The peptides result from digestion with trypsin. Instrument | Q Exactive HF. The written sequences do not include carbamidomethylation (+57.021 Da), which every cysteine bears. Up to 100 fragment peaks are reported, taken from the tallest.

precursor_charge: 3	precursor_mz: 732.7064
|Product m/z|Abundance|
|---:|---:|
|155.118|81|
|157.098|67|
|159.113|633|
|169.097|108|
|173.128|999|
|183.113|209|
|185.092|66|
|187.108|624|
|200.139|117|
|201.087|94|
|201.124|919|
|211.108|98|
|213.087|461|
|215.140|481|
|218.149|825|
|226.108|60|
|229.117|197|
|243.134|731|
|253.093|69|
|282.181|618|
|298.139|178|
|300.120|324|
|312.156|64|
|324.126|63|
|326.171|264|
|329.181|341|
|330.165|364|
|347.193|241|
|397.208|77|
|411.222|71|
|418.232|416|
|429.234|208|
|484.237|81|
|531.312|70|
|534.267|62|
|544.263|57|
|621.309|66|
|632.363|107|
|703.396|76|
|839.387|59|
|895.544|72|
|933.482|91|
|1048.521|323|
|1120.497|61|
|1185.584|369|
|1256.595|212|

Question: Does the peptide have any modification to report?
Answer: The answer is no.

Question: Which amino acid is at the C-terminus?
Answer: K = lysine.

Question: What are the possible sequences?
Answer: VSIEVSPDLAHDTEATIAEAK, probability 99%

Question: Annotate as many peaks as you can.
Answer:
y2	218.149
y3	347.193
y4	418.232
y5	531.312
y6	632.363
y7	703.396
y9	933.482
y10	1048.521
y11	1185.584
y12	1256.595
b2	187.108
b4	429.234
y2-H2O	200.139
y2-NH3	201.124
y3-H2O	329.181
y3-NH3	330.165
b2-H2O	169.097
b3-H2O	282.181
b4-H2O	411.222
a2	159.113
internal SP-CO	157.098
internal SP	185.092
internal EA	201.087
internal EV-H2O	211.108
internal PD	213.087
internal TI	215.140
internal EV	229.117
internal IE	243.134
internal HD	253.093
internal SPD	300.120
internal PDL	326.171
internal PDLA	397.208
internal PDLAH	534.267

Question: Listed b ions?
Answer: b2 and b4.